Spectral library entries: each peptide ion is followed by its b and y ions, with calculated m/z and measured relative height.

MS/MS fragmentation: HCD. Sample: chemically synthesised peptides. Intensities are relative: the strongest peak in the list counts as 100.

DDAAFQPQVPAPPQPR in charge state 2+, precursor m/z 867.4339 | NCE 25
272.17 : 8 = y2+; 302.10 : 13 = b3+; 373.14 : 27 = b4+; 497.28 : 1 = y4+; 520.20 : 22 = b5+;
543.81 : 11 = y10++; 594.34 : 27 = y5+; 607.84 : 8 = y11++; 648.26 : 27 = b6+; 665.37 : 1 = y6+;
681.37 : 3 = y12++; 716.89 : 1 = y13++; 745.32 : 2 = b7+; 762.43 : 75 = y7+; 861.49 : 7 = y8+;
873.37 : 4 = b8+; 972.44 : 27 = b9+; 989.55 : 2 = y9+; 1086.61 : 100 = y10+; 1140.53 : 5 = b11+;
1214.66 : 11 = y11+; 1361.73 : 3 = y12+; 1462.70 : 1 = b14+

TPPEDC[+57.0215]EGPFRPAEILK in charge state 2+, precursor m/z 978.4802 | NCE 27
147.11 : 7 = y1+; 199.11 : 25 = b2+; 260.20 : 11 = y2+; 373.28 : 13 = y3+; 425.20 : 5 = b4+;
540.23 : 12 = b5+; 670.41 : 10 = y6+; 700.26 : 3 = b6+; 708.87 : 11 = y12++; 766.38 : 5 = y13++;
792.34 : 15 = b14++; 826.51 : 4 = y7+; 829.30 : 13 = b7+; 848.89 : 27 = b15++; 879.43 : 78 = y15++;
905.43 : 38 = b16++; 927.96 : 100 = y16++; 1070.64 : 6 = y9+; 1127.66 : 24 = y10+; 1256.70 : 5 = y11+;
1286.55 : 14 = b11+; 1416.73 : 16 = y12+; 1531.76 : 8 = y13+; 1583.68 : 7 = b14+; 1660.80 : 6 = y14+;
1696.76 : 7 = b15+; 1757.85 : 44 = y15+; 1809.85 : 5 = b16+

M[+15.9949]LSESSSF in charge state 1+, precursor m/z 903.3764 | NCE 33
166.09 : 4 = y1+; 253.12 : 13 = y2+; 261.13 : 100 = b2+; 340.15 : 11 = y3+; 348.16 : 33 = b3+;
427.18 : 8 = y4+; 477.20 : 15 = b4+; 556.22 : 2 = y5+; 564.23 : 8 = b5+; 643.26 : 3 = y6+;
651.27 : 1 = b6+

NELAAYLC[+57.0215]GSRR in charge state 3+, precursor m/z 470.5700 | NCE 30
175.12 : 8 = y1+; 244.09 : 20 = b2+; 357.18 : 7 = b3+; 374.70 : 7 = y6++; 456.23 : 20 = y7++;
491.75 : 37 = y8++; 527.27 : 100 = y9++; 583.81 : 88 = y10++; 635.30 : 1 = y5+; 648.33 : 11 = y11++

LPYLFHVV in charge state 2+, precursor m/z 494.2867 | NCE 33
118.09 : 3 = y1+; 211.14 : 22 = b2+; 217.15 : 17 = y2+; 354.21 : 41 = y3+; 374.21 : 28 = b3+;
386.21 : 13 = b6++; 389.22 : 2 = y6++; 435.75 : 2 = b7++; 437.74 : 100 = y7++; 487.29 : 4 = b4+;
501.28 : 26 = y4+; 614.37 : 38 = y5+; 634.36 : 8 = b5+; 771.42 : 18 = b6+; 777.43 : 56 = y6+;
874.48 : 27 = y7+